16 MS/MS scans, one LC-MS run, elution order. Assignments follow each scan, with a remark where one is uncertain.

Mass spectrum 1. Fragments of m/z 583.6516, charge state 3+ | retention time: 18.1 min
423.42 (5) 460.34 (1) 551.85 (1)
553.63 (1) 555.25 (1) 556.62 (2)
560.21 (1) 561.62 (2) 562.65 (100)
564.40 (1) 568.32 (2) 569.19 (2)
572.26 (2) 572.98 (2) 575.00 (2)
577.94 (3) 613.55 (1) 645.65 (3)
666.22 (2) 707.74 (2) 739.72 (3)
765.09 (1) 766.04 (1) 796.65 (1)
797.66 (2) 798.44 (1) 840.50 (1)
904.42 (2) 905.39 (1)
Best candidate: [+229.1629]-TEASARPGFLAM[+15.9949]PR (probable, 90%)
Elemental formula: C73[13C]4H126N21[15N]O22S | Precursor mass error: +5.0 ppm | Bond coverage: 4 of 13
Assignments:
b(6)++ 423.42
precursor-H2O+++ 577.94
b(12)++ 739.72
y(12)++ 645.65
b(11)++ 666.22

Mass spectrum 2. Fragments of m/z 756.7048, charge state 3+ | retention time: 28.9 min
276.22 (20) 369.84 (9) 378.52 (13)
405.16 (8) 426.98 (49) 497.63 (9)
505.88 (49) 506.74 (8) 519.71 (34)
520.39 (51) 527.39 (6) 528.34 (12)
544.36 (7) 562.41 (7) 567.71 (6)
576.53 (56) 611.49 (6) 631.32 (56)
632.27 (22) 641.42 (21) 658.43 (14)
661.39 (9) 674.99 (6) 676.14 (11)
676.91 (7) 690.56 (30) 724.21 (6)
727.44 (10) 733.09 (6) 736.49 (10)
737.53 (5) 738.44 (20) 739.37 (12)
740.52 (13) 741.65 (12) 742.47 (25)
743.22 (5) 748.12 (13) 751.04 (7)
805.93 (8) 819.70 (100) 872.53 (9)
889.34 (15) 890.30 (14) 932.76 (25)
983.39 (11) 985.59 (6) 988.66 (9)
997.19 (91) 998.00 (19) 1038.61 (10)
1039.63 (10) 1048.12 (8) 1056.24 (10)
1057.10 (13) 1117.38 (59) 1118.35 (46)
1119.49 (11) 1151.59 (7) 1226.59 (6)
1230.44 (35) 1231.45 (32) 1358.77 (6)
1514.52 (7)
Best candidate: [+229.1629]-RGTPNPWLC[+125.0477]EEPEETR (confident, 99%)
Elemental formula: C95[13C]4H151N26[15N]O32S | Precursor mass error: +3.6 ppm | Bond coverage: 10 of 15
Assignments:
b(11)++ 819.70
b(14)++ 997.19
y(8) 1117.38
b(8)++ 576.53
y(5) 631.32
b(6)++ 426.98
y(8) iso1 1118.35
y(9) 1230.44
b(7)++ 519.71
y(9) iso1 1231.45
b(9)++ 690.56
b(13)++ or y(15)-H2O++ 932.76
y(5) iso1 632.27
b(4) 641.42
y(2) 276.22
b(5)-NH3 738.44
y(7) 889.34
b(5)++ 378.52
b(5)-NH3 iso1 739.37
a(5) 727.44
b(7) or b(15)-H2O++ 1038.61
y(3) 405.16
b(8) 1151.59
b(3) 544.36
b(3)-NH3 527.39

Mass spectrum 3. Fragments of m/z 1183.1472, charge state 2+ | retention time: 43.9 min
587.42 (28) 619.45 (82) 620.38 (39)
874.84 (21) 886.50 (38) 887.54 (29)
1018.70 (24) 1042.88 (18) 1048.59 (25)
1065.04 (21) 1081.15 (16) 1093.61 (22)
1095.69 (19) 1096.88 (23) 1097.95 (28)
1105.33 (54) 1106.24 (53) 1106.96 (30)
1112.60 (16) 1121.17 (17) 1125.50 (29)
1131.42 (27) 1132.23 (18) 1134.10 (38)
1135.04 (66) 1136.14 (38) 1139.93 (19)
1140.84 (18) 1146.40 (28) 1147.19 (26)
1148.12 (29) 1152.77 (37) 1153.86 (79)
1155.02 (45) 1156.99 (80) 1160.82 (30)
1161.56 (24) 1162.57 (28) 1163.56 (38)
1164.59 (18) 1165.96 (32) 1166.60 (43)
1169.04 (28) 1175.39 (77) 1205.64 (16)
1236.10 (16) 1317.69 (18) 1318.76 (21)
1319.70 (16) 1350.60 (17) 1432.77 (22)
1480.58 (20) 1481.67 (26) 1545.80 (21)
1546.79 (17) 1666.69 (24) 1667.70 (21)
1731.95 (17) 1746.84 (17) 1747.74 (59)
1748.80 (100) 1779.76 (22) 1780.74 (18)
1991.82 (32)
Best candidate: [+229.1629]-K[+229.1629]LGEMWNNLSDNEK[+229.1629] (probable, 90%)
Elemental formula: C95[13C]12H172N23[15N]3O31S | Precursor mass error: +3.5 ppm | Bond coverage: 5 of 13
Assignments:
y(3) 619.45
y(3) iso1 620.38
b(4) 886.50
y(8) 1162.57
b(1) 587.42
y(7) 1048.59
b(7) 1317.69
b(11) 1746.84

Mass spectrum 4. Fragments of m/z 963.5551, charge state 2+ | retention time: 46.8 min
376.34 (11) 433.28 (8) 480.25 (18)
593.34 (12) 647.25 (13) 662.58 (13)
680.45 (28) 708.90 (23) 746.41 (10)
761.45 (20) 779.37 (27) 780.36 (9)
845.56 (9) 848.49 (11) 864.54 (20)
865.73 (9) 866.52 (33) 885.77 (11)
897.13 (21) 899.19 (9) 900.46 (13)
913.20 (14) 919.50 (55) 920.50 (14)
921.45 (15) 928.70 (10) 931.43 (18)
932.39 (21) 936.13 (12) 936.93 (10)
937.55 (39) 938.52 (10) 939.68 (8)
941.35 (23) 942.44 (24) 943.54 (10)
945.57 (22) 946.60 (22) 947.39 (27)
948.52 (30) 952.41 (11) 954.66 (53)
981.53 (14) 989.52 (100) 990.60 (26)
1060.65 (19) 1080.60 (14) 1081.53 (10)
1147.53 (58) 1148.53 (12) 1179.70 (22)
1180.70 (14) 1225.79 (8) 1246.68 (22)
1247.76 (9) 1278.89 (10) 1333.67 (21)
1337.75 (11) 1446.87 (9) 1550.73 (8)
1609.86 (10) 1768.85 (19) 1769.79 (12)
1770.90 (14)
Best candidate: [+229.1629]-SYLSVSAPLSSTAGK[+229.1629] (confident, 99%)
Elemental formula: C80[13C]8H146N18[15N]2O27 | Precursor mass error: +4.2 ppm | Bond coverage: 9 of 14
Assignments:
y(8) 989.52
y(10) 1147.53
b(7)-H2O 919.50
precursor-H2O++ 954.66
b(7) 937.55
b(6) 866.52
b(4) 680.45
y(6) or b(5) 779.37
y(8) iso1 990.60
y(11) 1246.68
y(12) 1333.67
b(5)-H2O or y(6)-H2O 761.45
y(9) 1060.65
b(2) 480.25
b(7)-H2O iso1 920.50
b(3) 593.34
y(10) iso1 1148.53
b(6)-H2O 848.49
y(1) 376.34
y(14) 1609.86
b(7) iso1 938.52
y(11) iso1 1247.76
y(13) 1446.87
b(14) 1550.73
y(2) 433.28

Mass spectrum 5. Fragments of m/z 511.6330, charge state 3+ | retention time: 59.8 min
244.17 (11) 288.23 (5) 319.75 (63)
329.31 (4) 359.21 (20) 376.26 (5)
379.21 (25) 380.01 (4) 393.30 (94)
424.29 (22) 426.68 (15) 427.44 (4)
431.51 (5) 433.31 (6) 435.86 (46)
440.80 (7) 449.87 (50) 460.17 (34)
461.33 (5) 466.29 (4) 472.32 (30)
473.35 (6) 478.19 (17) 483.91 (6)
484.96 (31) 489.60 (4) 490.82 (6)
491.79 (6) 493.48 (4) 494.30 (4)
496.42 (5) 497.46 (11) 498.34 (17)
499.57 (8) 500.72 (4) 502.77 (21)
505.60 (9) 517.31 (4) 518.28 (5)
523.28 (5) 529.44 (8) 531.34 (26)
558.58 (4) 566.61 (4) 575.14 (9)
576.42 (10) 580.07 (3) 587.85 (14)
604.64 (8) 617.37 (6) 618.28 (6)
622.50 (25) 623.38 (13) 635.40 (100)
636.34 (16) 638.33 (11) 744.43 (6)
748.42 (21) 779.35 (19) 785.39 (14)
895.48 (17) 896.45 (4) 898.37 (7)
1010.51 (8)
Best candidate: [+229.1629]-GHVDFIYLALR (confident, 99%)
Elemental formula: C70[13C]4H114N17[15N]O17 | Precursor mass error: +3.8 ppm | Bond coverage: 8 of 10
Assignments:
y(5) 635.40
b(5)++ 393.30
b(4)++ 319.75
b(6)++ 449.87
y(4) 472.32
b(7)++ 531.34
b(2) 424.29
y(6) 748.42
y(3) 359.21
y(7) 895.48
y(5) iso1 636.34
b(5) 785.39
b(8)++ 587.85
b(4) 638.33
y(8) 1010.51
b(6) 898.37
y(4) iso1 473.35
y(2) 288.23
b(3) 523.28
y(7) iso1 896.45

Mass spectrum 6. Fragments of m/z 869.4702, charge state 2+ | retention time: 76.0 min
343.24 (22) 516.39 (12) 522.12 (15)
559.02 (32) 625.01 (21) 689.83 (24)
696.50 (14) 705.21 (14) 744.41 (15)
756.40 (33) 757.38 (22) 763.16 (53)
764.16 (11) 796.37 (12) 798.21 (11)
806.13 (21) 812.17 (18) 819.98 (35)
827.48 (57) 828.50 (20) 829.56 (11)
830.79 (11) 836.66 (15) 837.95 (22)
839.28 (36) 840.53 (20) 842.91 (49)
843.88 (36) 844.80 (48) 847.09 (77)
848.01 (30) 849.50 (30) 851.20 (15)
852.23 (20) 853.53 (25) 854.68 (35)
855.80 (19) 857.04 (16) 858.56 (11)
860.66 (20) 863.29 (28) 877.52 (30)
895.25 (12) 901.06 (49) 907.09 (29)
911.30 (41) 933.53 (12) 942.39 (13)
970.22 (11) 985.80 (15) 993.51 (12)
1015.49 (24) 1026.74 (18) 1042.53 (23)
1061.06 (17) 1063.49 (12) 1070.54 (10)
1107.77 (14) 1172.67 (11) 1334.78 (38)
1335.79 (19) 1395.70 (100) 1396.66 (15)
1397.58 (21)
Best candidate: [+229.1629]-IPC[+125.0477]QDMPPTLIR (probable, 90%)
Elemental formula: C74[13C]4H129N18[15N]O21S2 | Precursor mass error: +5.9 ppm | Bond coverage: 5 of 11
Assignments:
y(11) 1395.70
y(7) 827.48
b(5) 911.30
b(6) 1042.53
b(1) 343.24
precursor-H2O++ 860.66
y(7) iso1 828.50
y(11) iso1 1396.66
y(6) 696.50
y(8) 942.39
b(4) 796.37
y(9) 1070.54

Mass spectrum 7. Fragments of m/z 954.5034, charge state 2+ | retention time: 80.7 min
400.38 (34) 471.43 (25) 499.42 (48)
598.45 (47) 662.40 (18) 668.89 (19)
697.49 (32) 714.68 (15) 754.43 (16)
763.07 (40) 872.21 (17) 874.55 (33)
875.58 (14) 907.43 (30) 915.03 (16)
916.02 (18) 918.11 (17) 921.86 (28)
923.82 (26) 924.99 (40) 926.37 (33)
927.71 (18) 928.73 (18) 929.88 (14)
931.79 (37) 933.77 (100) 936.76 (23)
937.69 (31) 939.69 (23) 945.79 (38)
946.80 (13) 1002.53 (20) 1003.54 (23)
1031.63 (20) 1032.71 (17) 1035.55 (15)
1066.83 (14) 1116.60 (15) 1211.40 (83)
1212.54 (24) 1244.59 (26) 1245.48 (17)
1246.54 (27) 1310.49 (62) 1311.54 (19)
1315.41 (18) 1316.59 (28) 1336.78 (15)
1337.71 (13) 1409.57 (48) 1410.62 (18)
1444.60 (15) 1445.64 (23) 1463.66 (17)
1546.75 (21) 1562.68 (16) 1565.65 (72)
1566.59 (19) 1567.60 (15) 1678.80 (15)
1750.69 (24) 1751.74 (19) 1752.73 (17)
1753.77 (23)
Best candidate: [+229.1629]-IGVVVGNC[+125.0477]YGFVGNR (confident, 99%)
Elemental formula: C83[13C]4H135N22[15N]O23S | Precursor mass error: -0.2 ppm | Bond coverage: 9 of 14
Assignments:
y(10) 1211.40
y(14) 1565.65
y(11) 1310.49
y(12) 1409.57
b(3) 499.42
b(4) 598.45
precursor-H2O++ 945.79
b(2) 400.38
b(5) 697.49
b(10) 1316.59
y(10) iso1 1212.54
b(11)-H2O 1445.64
y(14) iso1 1566.59
y(11) iso1 1311.54
y(12) iso1 1410.62
b(11) 1463.66
b(12) 1562.68
b(6) 754.43

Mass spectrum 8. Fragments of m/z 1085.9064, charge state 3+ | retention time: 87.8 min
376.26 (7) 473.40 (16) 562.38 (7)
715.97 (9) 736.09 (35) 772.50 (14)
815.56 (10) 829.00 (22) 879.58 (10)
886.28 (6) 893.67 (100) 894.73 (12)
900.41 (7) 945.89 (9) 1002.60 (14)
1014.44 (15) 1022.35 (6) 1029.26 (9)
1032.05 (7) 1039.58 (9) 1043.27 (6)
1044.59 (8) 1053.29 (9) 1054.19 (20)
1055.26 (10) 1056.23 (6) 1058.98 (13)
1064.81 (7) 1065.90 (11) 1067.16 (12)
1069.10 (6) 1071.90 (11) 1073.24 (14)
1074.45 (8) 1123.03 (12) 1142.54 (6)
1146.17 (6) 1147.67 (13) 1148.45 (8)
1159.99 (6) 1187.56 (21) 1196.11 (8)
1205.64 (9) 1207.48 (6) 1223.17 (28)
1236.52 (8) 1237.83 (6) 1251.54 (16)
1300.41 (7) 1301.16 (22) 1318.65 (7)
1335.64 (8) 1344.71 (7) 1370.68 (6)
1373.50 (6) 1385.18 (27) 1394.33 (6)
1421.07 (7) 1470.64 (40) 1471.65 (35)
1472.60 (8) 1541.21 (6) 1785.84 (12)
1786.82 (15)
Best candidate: [+229.1629]-ADC[+125.0477]SNIDK[+229.1629]ILEPPEGQDEGVWK[+229.1629] (probable, 90%)
Elemental formula: C135[13C]12H230N31[15N]3O46S | Precursor mass error: +7.2 ppm | Bond coverage: 9 of 21
Assignments:
b(11)++ 893.67
y(11) 1470.64
y(11) iso1 1471.65
y(11)++ 736.09
b(10)++ 829.00
b(11) iso1 1786.82
b(7) 1073.24
b(9)++ 772.50
b(16)++ or y(8) 1147.67
b(11) 1785.84
b(8)++ 715.97
b(17)-H2O++ 1196.11
y(20)++ 1421.07
y(2) 562.38
y(1) 376.26
y(10) 1373.50

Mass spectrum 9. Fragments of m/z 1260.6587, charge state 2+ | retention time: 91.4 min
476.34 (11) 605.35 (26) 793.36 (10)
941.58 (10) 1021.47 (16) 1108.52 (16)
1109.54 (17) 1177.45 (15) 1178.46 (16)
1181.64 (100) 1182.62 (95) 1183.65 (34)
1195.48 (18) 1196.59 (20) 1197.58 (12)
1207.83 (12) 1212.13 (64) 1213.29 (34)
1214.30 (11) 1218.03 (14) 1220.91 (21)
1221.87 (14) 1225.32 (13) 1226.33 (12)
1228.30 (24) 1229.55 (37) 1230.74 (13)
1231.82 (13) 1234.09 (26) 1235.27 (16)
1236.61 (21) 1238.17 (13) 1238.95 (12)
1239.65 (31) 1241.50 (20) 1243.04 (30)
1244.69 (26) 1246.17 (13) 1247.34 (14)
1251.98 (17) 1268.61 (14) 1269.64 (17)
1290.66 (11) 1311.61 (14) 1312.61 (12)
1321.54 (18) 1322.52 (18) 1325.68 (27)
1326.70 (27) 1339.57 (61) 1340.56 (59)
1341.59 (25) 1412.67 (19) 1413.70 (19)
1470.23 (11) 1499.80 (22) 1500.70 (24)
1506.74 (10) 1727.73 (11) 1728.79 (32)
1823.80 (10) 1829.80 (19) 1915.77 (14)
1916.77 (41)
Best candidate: [+229.1629]-VFESTC[+125.0477]SSGSPGSNQALLLLR (probable, 90%)
Elemental formula: C106[13C]4H179N28[15N]O36S | Precursor mass error: +5.4 ppm | Bond coverage: 8 of 20
Assignments:
y(11) 1181.64
b(10) 1339.57
b(10) iso1 1340.56
y(13) iso1 1326.70
y(13) 1325.68
b(3) 605.35
y(15) iso1 1500.70
y(15) 1499.80
y(14) 1412.67
y(14) iso1 1413.70
b(10)-H2O 1321.54
b(8) 1195.48
b(10)-H2O iso1 1322.52
b(6) 1021.47
b(7) 1108.52
b(8)-H2O 1177.45
a(10) 1311.61
y(12) 1268.61
b(2) 476.34
y(16) 1727.73
b(5) 793.36

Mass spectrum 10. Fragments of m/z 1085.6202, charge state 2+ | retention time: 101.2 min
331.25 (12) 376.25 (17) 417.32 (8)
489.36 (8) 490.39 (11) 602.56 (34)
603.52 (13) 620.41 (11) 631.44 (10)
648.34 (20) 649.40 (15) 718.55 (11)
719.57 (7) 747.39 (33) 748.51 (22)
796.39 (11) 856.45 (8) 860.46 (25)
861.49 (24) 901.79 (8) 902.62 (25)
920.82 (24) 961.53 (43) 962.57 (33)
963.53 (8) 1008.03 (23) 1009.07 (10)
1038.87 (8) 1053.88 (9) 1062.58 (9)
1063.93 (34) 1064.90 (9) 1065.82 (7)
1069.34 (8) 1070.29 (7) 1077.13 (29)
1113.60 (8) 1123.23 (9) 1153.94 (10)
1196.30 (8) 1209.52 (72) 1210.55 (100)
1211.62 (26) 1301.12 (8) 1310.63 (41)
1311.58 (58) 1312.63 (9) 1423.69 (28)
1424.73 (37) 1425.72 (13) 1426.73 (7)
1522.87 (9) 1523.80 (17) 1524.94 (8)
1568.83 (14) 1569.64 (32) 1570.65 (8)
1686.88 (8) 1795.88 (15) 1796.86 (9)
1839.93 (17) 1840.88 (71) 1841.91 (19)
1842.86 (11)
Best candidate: [+229.1629]-TPGYVITPYTMDLLK[+229.1629] (confident, 99%)
Elemental formula: C96[13C]8H166N18[15N]2O27S | Precursor mass error: +4.5 ppm | Bond coverage: 8 of 14
Assignments:
y(8) 1209.52
b(7) 961.53
y(9) 1310.63
y(3) 602.56
b(5) 747.39
b(7) iso1 962.57
y(10) 1423.69
b(6) 860.46
y(14)++ 920.82
b(4) 648.34
y(1) 376.25
y(14) 1839.93
b(12) 1568.83
y(3) iso1 603.52
b(1) 331.25
a(4) 620.41
y(11) 1522.87
y(2) 489.36

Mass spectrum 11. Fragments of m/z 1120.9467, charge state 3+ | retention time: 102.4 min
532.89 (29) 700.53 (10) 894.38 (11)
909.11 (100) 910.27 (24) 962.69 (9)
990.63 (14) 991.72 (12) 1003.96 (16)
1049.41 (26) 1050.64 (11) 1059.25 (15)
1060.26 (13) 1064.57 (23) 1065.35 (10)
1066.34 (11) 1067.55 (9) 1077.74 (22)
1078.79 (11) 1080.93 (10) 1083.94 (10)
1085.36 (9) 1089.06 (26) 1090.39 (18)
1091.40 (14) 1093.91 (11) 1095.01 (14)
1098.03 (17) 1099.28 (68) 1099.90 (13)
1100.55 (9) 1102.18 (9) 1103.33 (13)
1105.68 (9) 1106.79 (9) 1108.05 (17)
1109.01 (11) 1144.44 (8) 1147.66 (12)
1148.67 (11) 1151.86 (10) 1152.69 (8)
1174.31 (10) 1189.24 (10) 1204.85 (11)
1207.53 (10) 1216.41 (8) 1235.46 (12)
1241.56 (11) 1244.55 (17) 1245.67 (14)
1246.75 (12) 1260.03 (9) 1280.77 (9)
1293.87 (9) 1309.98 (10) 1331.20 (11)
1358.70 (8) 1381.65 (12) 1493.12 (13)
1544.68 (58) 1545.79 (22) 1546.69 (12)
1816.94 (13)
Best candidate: [+229.1629]-TSASLSSANVSFYPPPSSSLSPPGLPNLK[+229.1629] (possible, 60%)
Assignments:
y(16)++ 909.11
b(13) 1544.68
y(8)++ 532.89
b(19)++ 1049.41
y(8) 1064.57
b(13) iso1 1545.79
y(19)++ 1108.05
y(17)++ 990.63
b(28)++ 1493.12
y(16) 1816.94
b(10) 1147.66
b(12) 1381.65
b(25)++ 1331.20
b(10) iso1 1148.67
y(9) 1151.86
y(4) 700.53
b(20)++ 1105.68
y(9) iso1 1152.69

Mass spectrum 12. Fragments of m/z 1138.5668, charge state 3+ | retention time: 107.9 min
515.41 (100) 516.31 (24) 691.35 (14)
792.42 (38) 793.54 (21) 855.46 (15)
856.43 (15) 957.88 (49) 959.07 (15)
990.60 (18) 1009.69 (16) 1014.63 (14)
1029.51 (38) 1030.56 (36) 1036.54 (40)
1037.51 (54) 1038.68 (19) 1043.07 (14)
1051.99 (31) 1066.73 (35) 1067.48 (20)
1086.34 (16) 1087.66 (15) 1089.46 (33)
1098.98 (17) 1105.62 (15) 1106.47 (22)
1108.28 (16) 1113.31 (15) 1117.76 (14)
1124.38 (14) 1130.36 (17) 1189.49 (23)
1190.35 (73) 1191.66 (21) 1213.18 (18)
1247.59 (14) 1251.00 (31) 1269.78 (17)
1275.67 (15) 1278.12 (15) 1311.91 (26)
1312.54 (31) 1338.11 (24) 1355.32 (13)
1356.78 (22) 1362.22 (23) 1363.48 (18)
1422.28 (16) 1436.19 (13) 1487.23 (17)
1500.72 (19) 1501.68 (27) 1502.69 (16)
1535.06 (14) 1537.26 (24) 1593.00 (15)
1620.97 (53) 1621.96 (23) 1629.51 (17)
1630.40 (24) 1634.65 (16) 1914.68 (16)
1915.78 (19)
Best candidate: [+229.1629]-INSFTPFPGFYPC[+125.0477]SEVEDPVEK[+229.1629]GDR (probable, 90%)
Elemental formula: C150[13C]8H231N33[15N]2O47S | Precursor mass error: +2.8 ppm | Bond coverage: 6 of 24
Assignments:
y(7)++ 515.41
y(14)++ 957.88
b(7) 1036.54
b(5) 792.42
y(7) 1029.51
y(11) 1501.68
y(20)++ 1311.91
y(21)++ 1362.22
y(18)++ 1189.49
b(5) iso1 793.54
b(11) 1500.72
y(11) iso1 1502.69
a(8) 1105.62
b(4) 691.35

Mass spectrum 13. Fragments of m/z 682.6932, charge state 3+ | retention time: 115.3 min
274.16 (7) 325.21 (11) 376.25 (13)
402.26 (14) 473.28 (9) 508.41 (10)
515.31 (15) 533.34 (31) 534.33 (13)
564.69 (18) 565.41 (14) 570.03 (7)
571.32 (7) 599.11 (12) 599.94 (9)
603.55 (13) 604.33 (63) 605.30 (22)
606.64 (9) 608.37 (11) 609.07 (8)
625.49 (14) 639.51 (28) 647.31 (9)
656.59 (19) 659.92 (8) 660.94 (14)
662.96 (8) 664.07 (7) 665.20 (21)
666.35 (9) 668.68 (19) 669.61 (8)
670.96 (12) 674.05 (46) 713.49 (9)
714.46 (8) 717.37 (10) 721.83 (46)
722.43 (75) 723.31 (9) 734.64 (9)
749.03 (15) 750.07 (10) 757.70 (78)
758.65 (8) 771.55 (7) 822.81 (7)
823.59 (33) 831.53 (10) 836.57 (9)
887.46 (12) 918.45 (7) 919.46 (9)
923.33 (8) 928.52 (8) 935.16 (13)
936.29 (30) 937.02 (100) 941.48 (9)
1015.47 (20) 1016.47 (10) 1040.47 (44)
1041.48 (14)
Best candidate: [+229.1629]-C[+125.0477]LLSDELSNIAMQVR (probable, 90%)
Elemental formula: C84[13C]4H149N22[15N]O28S2 | Precursor mass error: +4.4 ppm | Bond coverage: 10 of 14
Assignments:
b(11)++ 757.70
y(5) 604.33
b(10)++ 721.83
y(4) 533.34
y(5) iso1 605.30
b(6) 1015.47
y(4)-H2O 515.31
y(3) 402.26
y(4) iso1 534.33
b(8)++ 608.37
y(6) 717.37
y(7) 831.53
b(6) iso1 1016.47
y(2) 274.16
y(8) 918.45
b(12)++ 822.81
b(4) 771.55
b(2) 571.32

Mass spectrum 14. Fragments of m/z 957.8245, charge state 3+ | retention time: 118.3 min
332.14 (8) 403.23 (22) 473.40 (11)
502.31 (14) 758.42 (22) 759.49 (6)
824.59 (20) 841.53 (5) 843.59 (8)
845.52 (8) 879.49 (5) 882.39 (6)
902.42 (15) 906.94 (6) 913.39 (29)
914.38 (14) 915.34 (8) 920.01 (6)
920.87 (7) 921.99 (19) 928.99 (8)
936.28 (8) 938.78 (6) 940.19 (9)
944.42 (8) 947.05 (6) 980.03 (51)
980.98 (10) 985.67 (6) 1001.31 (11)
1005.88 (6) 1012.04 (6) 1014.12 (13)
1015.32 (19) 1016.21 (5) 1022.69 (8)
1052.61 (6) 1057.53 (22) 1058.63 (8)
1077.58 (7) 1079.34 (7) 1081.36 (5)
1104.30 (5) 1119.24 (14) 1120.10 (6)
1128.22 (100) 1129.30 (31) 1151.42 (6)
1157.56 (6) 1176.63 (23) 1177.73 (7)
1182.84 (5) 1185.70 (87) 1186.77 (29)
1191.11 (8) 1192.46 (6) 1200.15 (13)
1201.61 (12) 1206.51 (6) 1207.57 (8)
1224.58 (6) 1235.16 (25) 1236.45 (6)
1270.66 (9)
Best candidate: [+42.0106]-AAFAVDPQAPTLGSEPMMLGSPTSPK[+229.1629] (probable, 90%)
Elemental formula: C124[13C]4H204N29[15N]O40S2 | Precursor mass error: +4.2 ppm | Bond coverage: 11 of 25
Assignments:
y(20)++ 1128.22
y(21)++ 1185.70
y(17)++ 980.03
b(9) 913.39
y(22)++ 1235.16
y(21)-H2O++ 1176.63
y(5) 758.42
b(21)++ 1057.53
b(4) 403.23
y(14)++ 824.59
y(8) or y(18)++ 1015.32
y(7) 902.42
b(5) 502.31
y(20)-H2O++ 1119.24
b(9) iso1 914.38
b(24)++ 1200.15
b(20)++ 1014.12
y(2) 473.40
y(23)++ 1270.66
b(3) 332.14
y(6) 845.52
b(12)-NH3 1207.57
b(18)++ 928.99
b(24)-H2O++ 1191.11
b(12)-H2O 1206.51
b(19)++ 985.67
b(12) 1224.58
y(5) iso1 759.49

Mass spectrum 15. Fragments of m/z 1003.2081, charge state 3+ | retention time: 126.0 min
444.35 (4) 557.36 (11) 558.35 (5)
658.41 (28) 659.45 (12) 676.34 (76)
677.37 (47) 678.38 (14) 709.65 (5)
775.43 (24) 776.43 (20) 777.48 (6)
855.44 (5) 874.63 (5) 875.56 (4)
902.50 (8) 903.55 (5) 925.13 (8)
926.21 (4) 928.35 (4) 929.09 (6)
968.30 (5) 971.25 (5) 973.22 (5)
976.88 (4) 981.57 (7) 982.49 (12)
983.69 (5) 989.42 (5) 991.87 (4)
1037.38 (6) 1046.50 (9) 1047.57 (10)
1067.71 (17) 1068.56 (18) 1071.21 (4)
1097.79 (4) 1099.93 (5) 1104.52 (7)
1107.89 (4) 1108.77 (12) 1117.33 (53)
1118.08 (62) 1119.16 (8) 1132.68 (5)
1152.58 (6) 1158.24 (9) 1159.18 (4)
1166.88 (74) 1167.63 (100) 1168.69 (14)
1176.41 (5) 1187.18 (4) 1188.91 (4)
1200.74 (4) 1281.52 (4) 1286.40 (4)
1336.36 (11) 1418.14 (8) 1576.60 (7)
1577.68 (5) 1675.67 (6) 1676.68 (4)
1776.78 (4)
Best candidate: [+229.1629]-TILTPFSGPPTSQADLDYVVPQIYR (probable, 90%)
Elemental formula: C136[13C]4H216N31[15N]O41 | Precursor mass error: +4.0 ppm | Bond coverage: 10 of 24
Assignments:
y(5) 676.34
b(20)++ 1166.88
y(20)-H2O++ 1118.08
b(19)++ 1117.33
b(4) 658.41
y(6) 775.43
b(18)++ 1067.71
b(4) iso1 659.45
b(3) 557.36
b(8) 1046.50
b(6) 902.50
y(17)++ 981.57
y(9) 1152.58
b(6) iso1 903.55
b(7) 989.42
b(3) iso1 558.35
b(2) 444.35

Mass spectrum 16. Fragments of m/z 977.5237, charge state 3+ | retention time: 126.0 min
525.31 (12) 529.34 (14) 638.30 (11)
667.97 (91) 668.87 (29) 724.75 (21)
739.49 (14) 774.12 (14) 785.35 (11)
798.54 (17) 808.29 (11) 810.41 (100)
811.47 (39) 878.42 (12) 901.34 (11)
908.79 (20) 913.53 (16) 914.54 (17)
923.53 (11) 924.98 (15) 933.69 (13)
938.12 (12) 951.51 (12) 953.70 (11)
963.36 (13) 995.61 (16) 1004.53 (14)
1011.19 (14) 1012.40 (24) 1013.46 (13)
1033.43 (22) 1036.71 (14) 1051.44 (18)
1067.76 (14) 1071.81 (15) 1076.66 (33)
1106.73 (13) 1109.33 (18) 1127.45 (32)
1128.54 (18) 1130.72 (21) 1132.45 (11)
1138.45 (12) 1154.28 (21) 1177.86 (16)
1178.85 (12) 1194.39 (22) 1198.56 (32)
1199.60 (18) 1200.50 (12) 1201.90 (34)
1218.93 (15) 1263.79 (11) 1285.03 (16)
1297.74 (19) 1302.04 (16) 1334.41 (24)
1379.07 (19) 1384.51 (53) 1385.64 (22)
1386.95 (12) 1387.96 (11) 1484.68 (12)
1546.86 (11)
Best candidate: [+229.1629]-VAEPLAPC[+125.0477]QALVSVADVQATLHGMR (confident, 99%)
Elemental formula: C125[13C]4H213N34[15N]O38S2 | Precursor mass error: +4.6 ppm | Bond coverage: 13 of 24
Assignments:
b(6) 810.41
b(10)++ 667.97
y(13) 1384.51
b(6) iso1 811.47
y(22)++ 1201.90
y(11) 1198.56
y(10) 1127.45
y(9) or y(18)++ 1012.40
b(10) 1334.41
y(13) iso1 1385.64
y(12) 1297.74
b(24)++ 1379.07
y(10) iso1 1128.54
b(19)++ or y(10)-H2O 1109.33
y(11) iso1 1199.60
b(22)++ 1285.03
y(8) 913.53
y(24)++ 1302.04
b(5) 739.49
b(3) 529.34
b(12)++ 774.12
b(12) 1546.86
y(7) 785.35

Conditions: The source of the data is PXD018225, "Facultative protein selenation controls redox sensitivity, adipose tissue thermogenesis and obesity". The sample was obtained from Mus musculus. The sample was digested using trypsin. Run on LTQ Orbitrap Velos, fragmented with CID. MS2 resolution: low (0.5 m/z tolerance).